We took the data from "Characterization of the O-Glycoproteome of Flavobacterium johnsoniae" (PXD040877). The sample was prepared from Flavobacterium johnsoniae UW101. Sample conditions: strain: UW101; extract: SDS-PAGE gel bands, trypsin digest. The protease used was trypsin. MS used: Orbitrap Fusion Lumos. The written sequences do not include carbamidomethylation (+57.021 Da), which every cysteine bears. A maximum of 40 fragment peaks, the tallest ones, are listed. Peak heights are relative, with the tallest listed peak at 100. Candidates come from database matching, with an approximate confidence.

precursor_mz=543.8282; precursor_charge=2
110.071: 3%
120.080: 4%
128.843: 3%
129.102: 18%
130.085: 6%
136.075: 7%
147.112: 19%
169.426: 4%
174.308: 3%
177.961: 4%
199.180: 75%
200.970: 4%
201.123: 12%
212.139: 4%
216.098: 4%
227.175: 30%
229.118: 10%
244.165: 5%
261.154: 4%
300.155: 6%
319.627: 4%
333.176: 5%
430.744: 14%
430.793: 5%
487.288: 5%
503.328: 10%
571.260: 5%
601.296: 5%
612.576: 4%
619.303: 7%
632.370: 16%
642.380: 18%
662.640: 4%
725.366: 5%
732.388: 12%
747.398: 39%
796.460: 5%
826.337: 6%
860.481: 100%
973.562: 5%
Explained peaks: 129.102 y1-H2O, 130.085 y1-NH3, 147.112 y1, 199.180 a2, 201.123 TV internal, 227.175 b2, 229.118 IN[+0.9840] internal, 430.744 y7(2+), 487.288 y8(2+), 503.328 y4, 632.370 y5, 747.398 y6, 860.481 y7, 973.562 y8
Matches: {"IIIN[+0.9840]ETVRK": "99%"}
Elemental formula: C48H87N13O15
Monoisotopic mass: 1085.6445 Da
Error: -2.4 ppm
Bonds covered: 6 of 8
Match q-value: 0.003
Order not fixed by the main ion series: T6-R8